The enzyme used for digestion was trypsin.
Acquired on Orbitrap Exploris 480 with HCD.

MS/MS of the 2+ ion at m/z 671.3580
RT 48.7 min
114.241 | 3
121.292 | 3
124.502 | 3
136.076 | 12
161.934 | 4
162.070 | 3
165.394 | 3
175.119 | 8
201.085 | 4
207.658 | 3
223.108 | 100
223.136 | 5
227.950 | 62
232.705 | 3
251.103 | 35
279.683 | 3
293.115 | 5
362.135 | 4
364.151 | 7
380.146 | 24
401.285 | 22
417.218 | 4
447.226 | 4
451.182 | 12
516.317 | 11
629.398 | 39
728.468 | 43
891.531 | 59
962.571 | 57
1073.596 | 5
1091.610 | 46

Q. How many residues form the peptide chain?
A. It contains 11 residues.

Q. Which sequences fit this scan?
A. SYEAYVLN[+0.9840]IIR (0.99)

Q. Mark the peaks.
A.
  136.08 Y immonium
  175.12 y(1)
  201.09 EA internal
  223.11 a(2)
  251.10 b(2)
  293.12 YE internal
  362.14 b(3)-H2O
  364.15 YEA internal
  380.15 b(3)
  401.29 y(3)
  451.18 b(4)
  516.32 y(4)
  629.40 y(5)
  728.47 y(6)
  891.53 y(7)
  962.57 y(8)
  1073.60 y(9)-H2O
  1091.61 y(9)

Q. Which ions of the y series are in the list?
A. y1, y3, y4, y5, y6, y7, y8 and y9.

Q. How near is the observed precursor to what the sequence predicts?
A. Expected m/z 671.3561; deviation +2.9 ppm.

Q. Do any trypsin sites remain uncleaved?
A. None.

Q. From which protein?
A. Sodium/potassium-transporting ATPase subunit beta-1 (Atp1b1, P14094, Mus musculus), residues 97 to 107.